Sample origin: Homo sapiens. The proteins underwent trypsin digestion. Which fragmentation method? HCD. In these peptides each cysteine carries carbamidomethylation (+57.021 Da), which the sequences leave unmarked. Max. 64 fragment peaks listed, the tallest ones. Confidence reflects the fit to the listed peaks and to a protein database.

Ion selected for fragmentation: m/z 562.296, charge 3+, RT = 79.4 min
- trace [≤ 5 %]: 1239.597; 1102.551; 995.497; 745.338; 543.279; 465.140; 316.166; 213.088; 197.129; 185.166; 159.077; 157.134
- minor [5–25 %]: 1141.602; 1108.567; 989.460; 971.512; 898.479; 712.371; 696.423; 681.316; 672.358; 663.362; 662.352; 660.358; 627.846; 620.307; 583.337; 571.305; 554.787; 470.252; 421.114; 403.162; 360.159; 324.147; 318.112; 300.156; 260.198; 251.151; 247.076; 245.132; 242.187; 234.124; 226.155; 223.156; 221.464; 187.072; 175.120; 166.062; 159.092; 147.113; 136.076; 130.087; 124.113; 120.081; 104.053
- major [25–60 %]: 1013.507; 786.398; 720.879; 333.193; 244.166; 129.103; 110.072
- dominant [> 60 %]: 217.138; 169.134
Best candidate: LMDALKDSDLLHWK (secure, 99%)
Mods: none
Molecular formula: C76H121N19O22S
Calculated monoisotopic mass: 1683.8654 Da
Bond coverage: 12 of 13
Source protein: Anaphase-promoting complex subunit 5 (ANAPC5, Q9UJX4)
Location: 398-411
Protein's organism: Homo sapiens
Residues the ladder does not order: S8-D9
Annotation: Imm-M (104.053); Imm-H (110.072); y1-H2O (129.103); y1-NH3 (130.087); y1 (147.113); DA-CO internal (159.077); Imm-W (159.092); DA internal (187.072); a2 (217.138); LH-CO internal (223.156); LK internal (242.187); b2 (245.132); MD internal (247.076); LH internal (251.151); DAL internal (300.156); y2-NH3 (316.166); MDA internal (318.112); HW internal (324.147); y2 (333.193); b3 (360.159); y3 (470.252); y9 2+ (571.305); y4 (583.337); y10 2+ (627.846); y11 2+ (663.362); y5 (696.423); y12-NH3 2+ (712.371); y12 2+ (720.879); y13 2+ (786.398); y7 (898.479); b9 (989.460); y8-H2O (995.497); y8 (1013.507); b10 (1102.551); y9 (1141.602)